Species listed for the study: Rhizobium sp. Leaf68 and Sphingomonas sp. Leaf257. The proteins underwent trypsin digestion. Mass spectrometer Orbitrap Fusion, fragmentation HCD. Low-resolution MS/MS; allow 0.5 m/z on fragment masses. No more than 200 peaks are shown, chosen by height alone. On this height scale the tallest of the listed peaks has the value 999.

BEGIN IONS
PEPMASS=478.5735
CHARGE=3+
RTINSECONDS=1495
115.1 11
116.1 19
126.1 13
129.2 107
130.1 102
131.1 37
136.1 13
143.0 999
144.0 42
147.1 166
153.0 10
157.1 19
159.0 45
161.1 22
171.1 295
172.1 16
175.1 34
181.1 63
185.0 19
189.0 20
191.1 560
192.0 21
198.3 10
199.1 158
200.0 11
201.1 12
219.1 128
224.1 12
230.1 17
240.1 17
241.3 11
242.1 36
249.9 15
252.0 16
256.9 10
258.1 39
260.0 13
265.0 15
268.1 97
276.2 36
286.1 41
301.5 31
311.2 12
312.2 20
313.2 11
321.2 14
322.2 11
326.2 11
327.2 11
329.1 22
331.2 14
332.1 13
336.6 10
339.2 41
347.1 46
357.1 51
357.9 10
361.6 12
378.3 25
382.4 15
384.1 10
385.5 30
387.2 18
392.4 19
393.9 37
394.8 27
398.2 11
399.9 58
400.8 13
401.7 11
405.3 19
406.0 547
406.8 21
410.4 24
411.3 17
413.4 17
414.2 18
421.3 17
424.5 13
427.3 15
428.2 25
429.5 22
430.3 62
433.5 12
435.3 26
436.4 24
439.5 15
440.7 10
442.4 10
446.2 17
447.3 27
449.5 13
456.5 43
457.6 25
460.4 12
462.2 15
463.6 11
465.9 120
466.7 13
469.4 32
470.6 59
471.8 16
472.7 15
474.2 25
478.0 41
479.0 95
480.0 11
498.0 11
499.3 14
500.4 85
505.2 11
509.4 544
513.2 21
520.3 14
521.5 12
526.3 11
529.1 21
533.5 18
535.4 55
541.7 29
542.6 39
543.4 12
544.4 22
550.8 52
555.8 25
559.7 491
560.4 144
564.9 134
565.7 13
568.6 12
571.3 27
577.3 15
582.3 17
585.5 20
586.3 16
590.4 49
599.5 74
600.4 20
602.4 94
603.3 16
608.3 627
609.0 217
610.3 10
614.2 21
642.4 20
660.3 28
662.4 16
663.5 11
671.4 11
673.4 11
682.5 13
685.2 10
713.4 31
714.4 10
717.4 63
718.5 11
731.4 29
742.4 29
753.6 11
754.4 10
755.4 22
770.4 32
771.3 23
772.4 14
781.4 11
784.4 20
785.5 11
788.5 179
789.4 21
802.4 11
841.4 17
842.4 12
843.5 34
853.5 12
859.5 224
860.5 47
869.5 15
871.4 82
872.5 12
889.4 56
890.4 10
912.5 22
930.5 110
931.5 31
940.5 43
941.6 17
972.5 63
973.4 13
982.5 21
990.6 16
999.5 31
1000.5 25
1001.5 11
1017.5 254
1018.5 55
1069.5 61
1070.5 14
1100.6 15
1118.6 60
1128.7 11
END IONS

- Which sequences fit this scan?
  SMPTSAAADRVAEK, 0.99

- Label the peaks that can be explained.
  129.2 y1-H2O, 147.1 y1, 191.1 a2, 219.1 b2, 276.2 y2, 347.1 y3, 406.0 y12 3+, 430.3 y8 2+, 465.9 y9 2+, 500.4 y10-H2O 2+, 509.4 y10 2+, 544.4 b11 2+, 559.7 y11 2+, 602.4 y5, 603.3 y5 isotope, 608.3 y12 2+, 788.5 y7, 789.4 y7 isotope, 859.5 y8, 860.5 y8 isotope, 930.5 y9, 931.5 y9 isotope, 1017.5 y10, 1018.5 y10 isotope, 1069.5 b11-H2O, 1070.5 b11-H2O isotope, 1118.6 y11